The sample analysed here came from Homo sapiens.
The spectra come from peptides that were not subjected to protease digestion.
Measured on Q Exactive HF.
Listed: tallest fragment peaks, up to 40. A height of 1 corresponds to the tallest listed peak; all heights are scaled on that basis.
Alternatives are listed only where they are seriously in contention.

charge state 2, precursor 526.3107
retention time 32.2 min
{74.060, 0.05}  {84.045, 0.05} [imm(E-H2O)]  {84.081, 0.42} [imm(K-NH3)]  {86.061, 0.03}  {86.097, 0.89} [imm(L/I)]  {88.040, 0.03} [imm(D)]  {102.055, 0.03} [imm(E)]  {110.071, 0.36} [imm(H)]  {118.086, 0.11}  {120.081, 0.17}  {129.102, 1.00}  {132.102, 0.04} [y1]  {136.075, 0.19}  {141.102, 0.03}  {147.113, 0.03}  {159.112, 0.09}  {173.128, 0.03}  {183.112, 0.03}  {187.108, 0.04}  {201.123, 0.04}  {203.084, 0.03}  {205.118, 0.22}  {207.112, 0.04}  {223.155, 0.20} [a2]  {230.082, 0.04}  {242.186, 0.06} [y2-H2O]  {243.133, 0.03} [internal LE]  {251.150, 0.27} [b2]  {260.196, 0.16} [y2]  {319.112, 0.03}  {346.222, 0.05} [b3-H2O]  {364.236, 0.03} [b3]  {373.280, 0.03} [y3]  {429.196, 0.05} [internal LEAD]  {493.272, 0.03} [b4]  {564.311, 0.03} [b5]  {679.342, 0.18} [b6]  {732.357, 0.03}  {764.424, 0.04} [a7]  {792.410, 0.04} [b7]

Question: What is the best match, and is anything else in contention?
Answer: HLLEADIKL - 99%

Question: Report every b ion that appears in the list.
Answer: b2, b3, b4, b5, b6 and b7.